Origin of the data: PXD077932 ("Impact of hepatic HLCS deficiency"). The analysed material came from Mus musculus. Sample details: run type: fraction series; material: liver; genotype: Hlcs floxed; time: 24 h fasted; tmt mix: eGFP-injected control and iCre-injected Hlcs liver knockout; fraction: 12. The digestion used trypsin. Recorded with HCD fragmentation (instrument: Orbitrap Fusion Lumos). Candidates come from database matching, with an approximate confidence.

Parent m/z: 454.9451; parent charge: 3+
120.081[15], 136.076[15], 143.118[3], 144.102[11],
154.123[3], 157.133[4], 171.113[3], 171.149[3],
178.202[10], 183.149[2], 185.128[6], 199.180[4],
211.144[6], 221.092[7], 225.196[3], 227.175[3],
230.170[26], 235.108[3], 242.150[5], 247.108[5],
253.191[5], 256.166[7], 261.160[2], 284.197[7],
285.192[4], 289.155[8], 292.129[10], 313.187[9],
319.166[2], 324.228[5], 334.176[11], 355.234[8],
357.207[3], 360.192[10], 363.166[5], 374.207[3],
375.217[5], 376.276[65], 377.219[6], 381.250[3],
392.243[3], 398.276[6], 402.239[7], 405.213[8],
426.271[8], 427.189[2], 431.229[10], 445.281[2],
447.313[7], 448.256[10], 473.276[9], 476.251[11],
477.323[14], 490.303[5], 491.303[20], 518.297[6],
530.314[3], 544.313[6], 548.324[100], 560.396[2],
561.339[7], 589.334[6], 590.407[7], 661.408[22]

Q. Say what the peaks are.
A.
y1 +K(tmt) 376.276
y2 +D 491.303
y3 +G 548.324
y4 +L 661.408
b2 +YG 221.092
b3 +L 334.176
b5 +LA 518.297
b6 +A 589.334
y3-H2O 530.314
a5 490.303
a6 561.339
int. GL-CO 143.118
int. LA-CO 157.133
int. GL 171.113
int. LA 185.128
int. LL-CO 199.180
int. LL 227.175
int. LAA 256.166
int. GLL 284.197
int. GLLA 355.234
immonium Y 136.076
whole tag 230.170

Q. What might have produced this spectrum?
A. YGLLAAILGDK(tmt) (prob. 99%)